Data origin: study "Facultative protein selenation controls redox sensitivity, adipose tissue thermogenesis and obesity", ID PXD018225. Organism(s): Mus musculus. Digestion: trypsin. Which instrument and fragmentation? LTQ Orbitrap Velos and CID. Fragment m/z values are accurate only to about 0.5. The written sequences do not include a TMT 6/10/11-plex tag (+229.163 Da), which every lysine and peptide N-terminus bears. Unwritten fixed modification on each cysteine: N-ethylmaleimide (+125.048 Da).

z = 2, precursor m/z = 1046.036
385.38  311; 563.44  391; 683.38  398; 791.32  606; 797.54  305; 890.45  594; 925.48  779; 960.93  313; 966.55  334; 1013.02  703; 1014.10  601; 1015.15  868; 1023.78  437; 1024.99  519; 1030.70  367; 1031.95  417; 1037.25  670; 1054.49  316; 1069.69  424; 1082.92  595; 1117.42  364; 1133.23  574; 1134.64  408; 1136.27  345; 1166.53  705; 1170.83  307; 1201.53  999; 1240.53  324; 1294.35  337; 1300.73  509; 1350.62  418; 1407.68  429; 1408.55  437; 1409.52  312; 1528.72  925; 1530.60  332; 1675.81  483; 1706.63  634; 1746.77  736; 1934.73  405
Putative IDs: {"DAFCVFEQNQGLPLR": 0.99}
Modifications: only the fixed ones; Calculated mass: 2090.0458 Da; Share of listed intensity explained: 51%; Bonds covered: 10 of 14; Source protein: Amine oxidase [copper-containing] 3 (Aoc3, O70423); Organism: Mus musculus; Precursor neutral mass: 2090.057 Da; Stretches of unproven order: Q10-L12, P13-R15
Assigned peaks: 385.38: y3 | 683.38: y6 | 797.54: y7 | 925.48: y8 | 1054.49: y9 | 1201.53: y10 | 1300.73: y11 | 1528.72: y12 | 1675.81: y13 | 1746.77: y14 | 563.44: b3 | 791.32: b4 | 890.45: b5 | 1166.53: b7 | 1408.55: b9 | 1706.63: b12 | 1037.25: p-H2O²⁺ | 1409.52: b9 M+1